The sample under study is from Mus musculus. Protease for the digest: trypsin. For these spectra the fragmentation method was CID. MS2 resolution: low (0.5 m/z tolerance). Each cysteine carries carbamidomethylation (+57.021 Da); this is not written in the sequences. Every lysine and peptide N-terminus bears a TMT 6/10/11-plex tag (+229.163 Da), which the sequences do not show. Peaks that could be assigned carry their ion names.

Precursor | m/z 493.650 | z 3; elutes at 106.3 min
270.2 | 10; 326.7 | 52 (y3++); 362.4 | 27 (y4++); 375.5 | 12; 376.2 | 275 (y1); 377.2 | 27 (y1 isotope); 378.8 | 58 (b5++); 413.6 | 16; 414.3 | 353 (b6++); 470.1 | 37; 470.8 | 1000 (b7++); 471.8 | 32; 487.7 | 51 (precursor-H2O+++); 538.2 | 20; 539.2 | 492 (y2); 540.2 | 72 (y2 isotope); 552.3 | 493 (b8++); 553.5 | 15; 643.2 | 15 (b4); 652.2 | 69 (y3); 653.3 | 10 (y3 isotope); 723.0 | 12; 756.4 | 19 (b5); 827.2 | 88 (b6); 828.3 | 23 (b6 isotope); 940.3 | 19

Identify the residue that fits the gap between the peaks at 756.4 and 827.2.
The spacing comes out at 70.8. That corresponds to alanine (A), residue mass 71.0.

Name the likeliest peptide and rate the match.
1) NVSLLALYK (99%)

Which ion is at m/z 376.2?
You are looking at y1 at m/z 376.2, which corresponds to the last residue (K), charge 1+.

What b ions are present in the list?
b4, b5, b6, b7 and b8.